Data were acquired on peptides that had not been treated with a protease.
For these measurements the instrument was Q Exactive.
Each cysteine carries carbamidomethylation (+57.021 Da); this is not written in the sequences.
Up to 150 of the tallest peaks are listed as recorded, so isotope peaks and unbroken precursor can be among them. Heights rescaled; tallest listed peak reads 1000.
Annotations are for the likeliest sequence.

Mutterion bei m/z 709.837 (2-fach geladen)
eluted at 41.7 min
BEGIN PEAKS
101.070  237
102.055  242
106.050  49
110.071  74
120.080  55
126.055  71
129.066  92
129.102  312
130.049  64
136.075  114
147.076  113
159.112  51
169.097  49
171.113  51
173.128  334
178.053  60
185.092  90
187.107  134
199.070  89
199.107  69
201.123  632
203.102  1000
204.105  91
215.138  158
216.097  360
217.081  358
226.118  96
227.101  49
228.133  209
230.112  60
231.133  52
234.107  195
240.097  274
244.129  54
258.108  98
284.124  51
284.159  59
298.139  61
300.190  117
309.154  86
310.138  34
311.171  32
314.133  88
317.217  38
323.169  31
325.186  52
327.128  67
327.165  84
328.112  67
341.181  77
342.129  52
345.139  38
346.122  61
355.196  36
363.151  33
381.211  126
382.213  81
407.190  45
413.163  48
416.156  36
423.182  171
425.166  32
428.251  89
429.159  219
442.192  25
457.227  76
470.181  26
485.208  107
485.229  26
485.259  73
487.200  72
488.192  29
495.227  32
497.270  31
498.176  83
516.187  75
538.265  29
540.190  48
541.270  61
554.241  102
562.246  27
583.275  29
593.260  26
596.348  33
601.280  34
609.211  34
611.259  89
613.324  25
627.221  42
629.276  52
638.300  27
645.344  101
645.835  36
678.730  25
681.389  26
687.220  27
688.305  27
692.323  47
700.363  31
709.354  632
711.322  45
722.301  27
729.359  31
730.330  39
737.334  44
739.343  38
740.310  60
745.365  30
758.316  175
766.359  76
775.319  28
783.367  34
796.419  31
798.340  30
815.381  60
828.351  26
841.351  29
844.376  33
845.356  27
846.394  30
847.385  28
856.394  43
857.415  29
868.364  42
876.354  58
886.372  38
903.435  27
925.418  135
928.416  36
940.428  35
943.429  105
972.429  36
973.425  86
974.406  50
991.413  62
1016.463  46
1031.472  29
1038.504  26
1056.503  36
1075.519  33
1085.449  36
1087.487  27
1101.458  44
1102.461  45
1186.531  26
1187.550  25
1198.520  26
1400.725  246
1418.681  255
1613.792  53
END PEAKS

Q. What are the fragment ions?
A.
  106.050 y1
  234.107 y2
  363.151 y3
  991.413 y9
  201.123 b2
  300.190 b3
  428.251 b4
  856.394 b8
  943.429 b9
  1056.503 b10
  216.097 y2-H2O
  217.081 y2-NH3
  345.139 y3-H2O
  346.122 y3-NH3
  775.319 y7-H2O
  876.354 y8-H2O
  973.425 y9-H2O
  974.406 y9-NH3
  1101.458 y10-H2O
  1102.461 y10-NH3
  925.418 b9-H2O
  1038.504 b10-H2O
  173.128 a2
  309.154 int. QPT-H2O
  314.133 int. PTD
  325.186 int. VQP
  327.165 int. QPT
  429.159 int. PTDD
  442.192 int. QPTD
  516.187 int. PTDDS
  629.276 int. PTDDSL
  101.070 immonium Q
  102.055 immonium E

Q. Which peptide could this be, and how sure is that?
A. TVVQPTDDSLEQS
Certainty: 99%